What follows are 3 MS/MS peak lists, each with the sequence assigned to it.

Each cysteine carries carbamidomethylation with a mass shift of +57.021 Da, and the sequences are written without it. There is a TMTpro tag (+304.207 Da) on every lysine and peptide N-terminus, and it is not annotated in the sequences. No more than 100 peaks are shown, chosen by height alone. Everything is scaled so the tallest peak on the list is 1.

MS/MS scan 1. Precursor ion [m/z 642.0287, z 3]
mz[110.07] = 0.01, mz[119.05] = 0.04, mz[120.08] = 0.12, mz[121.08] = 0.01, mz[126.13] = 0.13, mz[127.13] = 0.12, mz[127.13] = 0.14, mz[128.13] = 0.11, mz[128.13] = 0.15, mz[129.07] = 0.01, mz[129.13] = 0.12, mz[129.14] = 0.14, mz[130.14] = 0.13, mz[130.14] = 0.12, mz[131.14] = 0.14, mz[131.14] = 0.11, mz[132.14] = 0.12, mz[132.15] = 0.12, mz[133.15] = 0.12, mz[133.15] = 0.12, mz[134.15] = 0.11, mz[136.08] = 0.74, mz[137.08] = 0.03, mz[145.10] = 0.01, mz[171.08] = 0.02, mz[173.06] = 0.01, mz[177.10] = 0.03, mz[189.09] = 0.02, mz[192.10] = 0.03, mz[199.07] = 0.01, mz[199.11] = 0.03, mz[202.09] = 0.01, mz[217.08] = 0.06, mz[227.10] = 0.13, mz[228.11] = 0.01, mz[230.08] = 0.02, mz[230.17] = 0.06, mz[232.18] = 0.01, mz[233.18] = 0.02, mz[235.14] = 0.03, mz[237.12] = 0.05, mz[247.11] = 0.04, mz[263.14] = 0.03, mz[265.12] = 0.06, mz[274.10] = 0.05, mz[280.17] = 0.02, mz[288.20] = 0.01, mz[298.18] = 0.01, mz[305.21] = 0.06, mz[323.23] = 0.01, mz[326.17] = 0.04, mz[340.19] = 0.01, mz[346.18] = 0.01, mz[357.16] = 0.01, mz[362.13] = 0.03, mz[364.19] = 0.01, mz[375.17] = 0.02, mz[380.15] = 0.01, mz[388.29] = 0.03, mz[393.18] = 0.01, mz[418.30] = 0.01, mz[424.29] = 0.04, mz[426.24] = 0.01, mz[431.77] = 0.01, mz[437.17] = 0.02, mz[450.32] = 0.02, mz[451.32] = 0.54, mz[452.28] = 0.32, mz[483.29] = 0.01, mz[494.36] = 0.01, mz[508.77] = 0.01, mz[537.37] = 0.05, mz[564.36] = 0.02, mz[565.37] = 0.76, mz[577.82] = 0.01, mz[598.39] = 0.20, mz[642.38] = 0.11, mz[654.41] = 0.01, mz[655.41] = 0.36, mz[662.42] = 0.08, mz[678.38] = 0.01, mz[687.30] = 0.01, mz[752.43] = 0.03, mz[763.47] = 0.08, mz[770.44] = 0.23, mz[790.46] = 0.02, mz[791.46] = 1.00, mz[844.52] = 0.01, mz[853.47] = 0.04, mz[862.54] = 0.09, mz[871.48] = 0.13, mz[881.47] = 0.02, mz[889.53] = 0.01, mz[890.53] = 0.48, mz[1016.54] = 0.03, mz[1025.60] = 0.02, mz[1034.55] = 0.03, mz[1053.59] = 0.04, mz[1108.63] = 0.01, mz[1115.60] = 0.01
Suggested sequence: FLPEVYTDGFK - 0.99
Peak assignments: 791.46 b(4), 565.37 b(2), 136.08 Imm-Y, 451.32 y(1), 890.53 b(5), 655.41 y(3), 452.28 b(1), 770.44 y(4), 598.39 y(2), 128.13 tag reporter, 127.13 tag reporter, 131.14 tag reporter, 129.14 tag reporter, 126.13 tag reporter, 871.48 y(5), 130.14 tag reporter, 227.10 int PE, 132.15 tag reporter, 129.13 tag reporter, 130.14 tag reporter, 133.15 tag reporter, 127.13 tag reporter, 133.15 tag reporter, 132.14 tag reporter, 120.08 Imm-F, 128.13 tag reporter, 134.15 tag reporter, 131.14 tag reporter, 862.54 a(5), 763.47 a(4), 662.42 b(3), 217.08 int TD, 305.21 tag ion, 265.12 int YT, 274.10 int TDG, 537.37 a(2), 237.12 int YT-CO, 1053.59 b(6), 247.11 int YT-H2O, 326.17 int PEV, 853.47 y(5)-H2O, 424.29 a(1), 137.08 Imm-Y 13C, 1034.55 y(6), 235.14 int VY-CO, 199.11 int PE-CO, 362.13 int YTD-H2O, 1016.54 y(6)-H2O, 263.14 int VY, 752.43 y(4)-H2O, 189.09 int TD-CO, 437.17 int YTDG, 1025.60 a(6), 346.18 int VYT-H2O, 380.15 int YTD, 228.11 int PE 13C, 364.19 int VYT, 508.77 y(6)-H2O²⁺, 340.19 int LPE, 173.06 int DG, 199.07 int TD-H2O, 121.08 Imm-F 13C, 1115.60 y(7)-H2O

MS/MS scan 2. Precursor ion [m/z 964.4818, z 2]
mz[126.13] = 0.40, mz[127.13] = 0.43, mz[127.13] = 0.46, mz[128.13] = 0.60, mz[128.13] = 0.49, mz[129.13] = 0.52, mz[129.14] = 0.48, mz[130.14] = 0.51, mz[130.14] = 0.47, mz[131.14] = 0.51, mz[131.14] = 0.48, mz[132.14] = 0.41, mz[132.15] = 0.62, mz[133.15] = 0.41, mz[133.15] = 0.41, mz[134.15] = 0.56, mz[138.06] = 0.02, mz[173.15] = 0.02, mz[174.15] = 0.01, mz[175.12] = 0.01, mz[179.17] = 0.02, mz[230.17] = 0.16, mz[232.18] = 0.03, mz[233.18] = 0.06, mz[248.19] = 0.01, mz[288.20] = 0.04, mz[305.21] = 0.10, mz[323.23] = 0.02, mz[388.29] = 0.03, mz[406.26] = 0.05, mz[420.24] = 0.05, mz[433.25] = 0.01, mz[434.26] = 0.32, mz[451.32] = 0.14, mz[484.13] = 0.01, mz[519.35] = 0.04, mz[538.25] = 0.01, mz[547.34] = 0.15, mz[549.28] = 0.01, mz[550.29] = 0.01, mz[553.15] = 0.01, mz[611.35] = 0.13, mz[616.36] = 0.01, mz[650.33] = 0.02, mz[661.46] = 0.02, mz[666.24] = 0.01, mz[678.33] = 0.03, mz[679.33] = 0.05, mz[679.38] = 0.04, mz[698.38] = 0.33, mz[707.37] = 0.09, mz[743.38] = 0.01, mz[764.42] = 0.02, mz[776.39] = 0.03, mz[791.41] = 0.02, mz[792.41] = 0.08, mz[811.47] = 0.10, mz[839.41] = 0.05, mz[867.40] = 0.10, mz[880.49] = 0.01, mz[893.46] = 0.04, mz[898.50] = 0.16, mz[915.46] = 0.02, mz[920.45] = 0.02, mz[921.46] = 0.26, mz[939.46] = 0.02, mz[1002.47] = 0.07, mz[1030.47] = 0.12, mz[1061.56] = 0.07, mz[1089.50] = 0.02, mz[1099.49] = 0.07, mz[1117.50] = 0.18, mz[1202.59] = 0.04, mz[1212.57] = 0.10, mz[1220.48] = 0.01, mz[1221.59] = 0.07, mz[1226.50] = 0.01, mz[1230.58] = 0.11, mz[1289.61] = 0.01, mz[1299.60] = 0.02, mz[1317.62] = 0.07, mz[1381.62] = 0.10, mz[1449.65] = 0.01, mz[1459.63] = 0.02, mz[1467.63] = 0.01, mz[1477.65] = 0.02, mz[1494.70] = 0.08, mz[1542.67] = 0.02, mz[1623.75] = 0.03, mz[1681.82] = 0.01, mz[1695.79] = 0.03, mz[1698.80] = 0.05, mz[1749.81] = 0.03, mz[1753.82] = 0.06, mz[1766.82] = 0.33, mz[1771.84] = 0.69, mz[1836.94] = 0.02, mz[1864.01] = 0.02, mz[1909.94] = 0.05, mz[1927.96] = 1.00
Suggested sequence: EICCYSISCK - 0.99
Peak assignments: 1927.96 parent, 132.15 tag reporter, 128.13 tag reporter, 134.15 tag reporter, 129.13 tag reporter, 130.14 tag reporter, 131.14 tag reporter, 128.13 tag reporter, 131.14 tag reporter, 129.14 tag reporter, 130.14 tag reporter, 127.13 tag reporter, 127.13 tag reporter, 133.15 tag reporter, 132.14 tag reporter, 133.15 tag reporter, 126.13 tag reporter, 698.38 y(3), 434.26 b(1), 1117.50 b(6), 898.50 y(5), 547.34 b(2), 451.32 y(1), 611.35 y(2), 1030.47 b(5), 1230.58 b(7), 305.21 tag ion, 1381.62 y(8), 867.40 b(4), 1212.57 b(7)-H2O, 811.47 y(4), 707.37 b(3), 1494.70 y(9), 1061.56 y(6), 1099.49 b(6)-H2O, 1317.62 b(8), 1002.47 a(5), 1221.59 y(7), 406.26 a(1), 839.41 a(4), 519.35 a(2), 1202.59 a(7), 679.38 a(3), 1089.50 a(6), 1299.60 b(8)-H2O, 1459.63 b(9)-H2O, 1477.65 b(9), 484.13 int CCY, 1449.65 a(9), 1289.61 a(8), 880.49 y(5)-H2O

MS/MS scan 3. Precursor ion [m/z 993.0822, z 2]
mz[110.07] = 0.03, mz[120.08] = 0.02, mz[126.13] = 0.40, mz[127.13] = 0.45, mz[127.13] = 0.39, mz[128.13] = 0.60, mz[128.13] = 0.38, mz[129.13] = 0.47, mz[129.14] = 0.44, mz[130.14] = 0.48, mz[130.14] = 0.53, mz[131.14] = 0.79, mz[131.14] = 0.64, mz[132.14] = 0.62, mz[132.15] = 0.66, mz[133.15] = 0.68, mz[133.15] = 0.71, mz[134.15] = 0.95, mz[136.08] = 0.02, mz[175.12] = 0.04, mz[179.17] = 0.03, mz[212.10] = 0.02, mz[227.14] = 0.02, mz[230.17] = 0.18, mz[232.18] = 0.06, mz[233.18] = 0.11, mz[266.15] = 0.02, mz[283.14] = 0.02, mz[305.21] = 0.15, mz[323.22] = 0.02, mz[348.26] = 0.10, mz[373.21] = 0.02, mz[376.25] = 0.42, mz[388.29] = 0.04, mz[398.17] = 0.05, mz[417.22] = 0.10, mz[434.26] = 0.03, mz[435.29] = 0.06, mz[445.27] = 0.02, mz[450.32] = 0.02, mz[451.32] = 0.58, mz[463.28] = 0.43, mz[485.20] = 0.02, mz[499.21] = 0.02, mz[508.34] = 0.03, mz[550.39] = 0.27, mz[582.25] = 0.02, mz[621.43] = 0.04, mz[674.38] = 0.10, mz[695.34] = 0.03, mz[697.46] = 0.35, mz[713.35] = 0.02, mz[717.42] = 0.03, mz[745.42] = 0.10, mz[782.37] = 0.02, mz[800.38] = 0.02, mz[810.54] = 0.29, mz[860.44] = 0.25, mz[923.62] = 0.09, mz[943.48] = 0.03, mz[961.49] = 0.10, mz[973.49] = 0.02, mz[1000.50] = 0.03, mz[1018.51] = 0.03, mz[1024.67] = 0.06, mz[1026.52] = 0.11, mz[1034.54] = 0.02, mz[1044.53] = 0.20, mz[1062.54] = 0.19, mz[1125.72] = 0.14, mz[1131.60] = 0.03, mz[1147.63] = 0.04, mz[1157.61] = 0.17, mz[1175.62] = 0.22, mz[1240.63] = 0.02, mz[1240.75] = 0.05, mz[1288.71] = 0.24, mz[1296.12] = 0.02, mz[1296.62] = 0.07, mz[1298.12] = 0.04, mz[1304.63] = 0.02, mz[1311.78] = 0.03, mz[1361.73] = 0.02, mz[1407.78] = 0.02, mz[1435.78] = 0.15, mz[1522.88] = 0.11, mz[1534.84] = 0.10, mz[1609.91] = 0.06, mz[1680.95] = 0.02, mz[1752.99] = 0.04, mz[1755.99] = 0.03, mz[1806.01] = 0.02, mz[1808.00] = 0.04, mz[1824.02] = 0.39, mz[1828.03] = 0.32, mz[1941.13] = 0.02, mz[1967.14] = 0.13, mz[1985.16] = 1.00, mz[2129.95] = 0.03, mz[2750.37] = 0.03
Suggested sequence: ASPNADTTILFVK - 0.99
Peak assignments: 1985.16 parent, 134.15 tag reporter, 131.14 tag reporter, 133.15 tag reporter, 133.15 tag reporter, 132.15 tag reporter, 131.14 tag reporter, 132.14 tag reporter, 128.13 tag reporter, 451.32 y(1), 130.14 tag reporter, 130.14 tag reporter, 129.13 tag reporter, 127.13 tag reporter, 129.14 tag reporter, 463.28 b(2), 376.25 b(1), 126.13 tag reporter, 127.13 tag reporter, 128.13 tag reporter, 697.46 y(3), 810.54 y(4), 550.39 y(2), 860.44 b(6), 1288.71 b(10), 1175.62 b(9), 1044.53 b(8)-H2O, 1062.54 b(8), 1157.61 b(9)-H2O, 1435.78 b(11), 305.21 tag ion, 1125.72 y(7), 1522.88 y(11), 1534.84 b(12), 745.42 b(5), 348.26 a(1), 674.38 b(4), 961.49 b(7), 923.62 y(5), 435.29 a(2), 1024.67 y(6), 1609.91 y(12), 398.17 int PNAD, 1240.75 y(8), 1147.63 a(9), 1311.78 y(9), 717.42 a(5), 943.48 b(7)-H2O, 1407.78 a(11), 445.27 b(2)-H2O, 1034.54 a(8), 499.21 int PNADT, 120.08 Imm-F, 212.10 int PN, 283.14 int PNA

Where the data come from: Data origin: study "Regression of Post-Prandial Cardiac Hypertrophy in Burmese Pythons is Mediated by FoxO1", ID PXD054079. Organism of origin: Python bivittatus. The study asks how post-prandial cardiac hypertrophy in Burmese pythons regresses during fasting after a meal. Python ventricular tissue from several feeding timepoints (2 pythons per timepoint, 2 preparations per ventricle) was profiled by TMT-based proteomics alongside transcriptomics, and FoxO1 function was tested in cultured cardiomyocytes treated with post-fed python plasma. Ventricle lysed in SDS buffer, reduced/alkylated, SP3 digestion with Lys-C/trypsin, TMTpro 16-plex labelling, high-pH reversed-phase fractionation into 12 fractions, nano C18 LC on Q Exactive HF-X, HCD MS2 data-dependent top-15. Digestion of the proteins employed trypsin. Instrument used: Q Exactive HF-X. Charge deconvolution was applied to those fragments whose charge was readable.